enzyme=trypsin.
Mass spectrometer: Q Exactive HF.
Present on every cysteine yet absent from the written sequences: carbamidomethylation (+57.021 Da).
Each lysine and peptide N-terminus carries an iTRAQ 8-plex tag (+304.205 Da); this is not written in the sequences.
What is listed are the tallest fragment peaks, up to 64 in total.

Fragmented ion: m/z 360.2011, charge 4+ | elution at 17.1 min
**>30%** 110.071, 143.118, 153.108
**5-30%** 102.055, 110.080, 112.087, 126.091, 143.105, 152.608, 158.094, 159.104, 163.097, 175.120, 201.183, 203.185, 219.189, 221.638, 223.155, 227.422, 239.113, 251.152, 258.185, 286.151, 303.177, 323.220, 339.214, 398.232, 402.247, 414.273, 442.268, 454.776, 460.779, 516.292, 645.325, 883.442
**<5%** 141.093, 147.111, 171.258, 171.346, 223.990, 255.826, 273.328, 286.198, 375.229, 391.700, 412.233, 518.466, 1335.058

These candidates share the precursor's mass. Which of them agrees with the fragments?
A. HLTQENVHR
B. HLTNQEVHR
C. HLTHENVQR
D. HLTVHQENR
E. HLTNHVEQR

Select C (HLTHENVQR).

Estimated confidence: very strong
Annotation:
102.055  Imm-E
110.071  Imm-H
112.087  Imm-R-17
158.094  y1-17
175.120  y1
221.638  b1^2
286.151  y2-17
303.177  y2
391.700  y6^2
402.247  y3
414.273  a1
442.268  b1
516.292  y4
645.325  y5
883.442  y7